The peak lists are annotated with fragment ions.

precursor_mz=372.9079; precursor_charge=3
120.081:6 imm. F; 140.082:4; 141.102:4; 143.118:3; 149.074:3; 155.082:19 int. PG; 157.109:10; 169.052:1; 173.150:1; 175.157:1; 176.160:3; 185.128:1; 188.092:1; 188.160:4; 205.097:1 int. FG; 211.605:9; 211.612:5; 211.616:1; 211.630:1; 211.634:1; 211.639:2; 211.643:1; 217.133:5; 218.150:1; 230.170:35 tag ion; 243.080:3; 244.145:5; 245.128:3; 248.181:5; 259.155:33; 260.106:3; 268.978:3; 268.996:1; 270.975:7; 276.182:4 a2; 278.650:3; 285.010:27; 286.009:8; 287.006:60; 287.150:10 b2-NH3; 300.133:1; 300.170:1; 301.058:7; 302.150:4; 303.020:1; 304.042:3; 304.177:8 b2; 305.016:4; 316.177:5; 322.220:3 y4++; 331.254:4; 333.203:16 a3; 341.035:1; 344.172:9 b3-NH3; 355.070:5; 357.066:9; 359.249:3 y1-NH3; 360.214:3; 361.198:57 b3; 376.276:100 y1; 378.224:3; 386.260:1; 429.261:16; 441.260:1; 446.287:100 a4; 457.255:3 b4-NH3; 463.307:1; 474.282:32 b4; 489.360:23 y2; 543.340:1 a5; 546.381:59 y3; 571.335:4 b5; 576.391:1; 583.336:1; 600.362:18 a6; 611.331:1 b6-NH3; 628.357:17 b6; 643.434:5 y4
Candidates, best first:
  RFGIPGLK[+229.1629], 99%
Chemical formula: C50[13C]4H90N13[15N]O11
Monoisotopic mass: 1115.7018 Da
Precursor mass error: +0.1 ppm
Share of listed intensity explained: 64%
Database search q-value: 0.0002
Source protein: 4-hydroxy-2-oxoglutarate aldolase, mitochondrial (Hoga1, Q9DCU9)
Protein's organism: Mus musculus
Observed mass: 1115.702 Da
Order not shown by the fragments: R1-F2

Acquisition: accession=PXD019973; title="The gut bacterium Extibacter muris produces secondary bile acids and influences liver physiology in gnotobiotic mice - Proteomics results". The analysed material came from Mus musculus. Liver lysed in urea/CHAPS buffer, desalted, TMT-10-plex labelled; nano-UPLC (C18, 150 min gradient) on Q Exactive HF; search against mouse UniProt in ProteomeDiscoverer 2.2. Conditions of this sample: material: liver. Digestion was done with trypsin. Run on Q Exactive HF.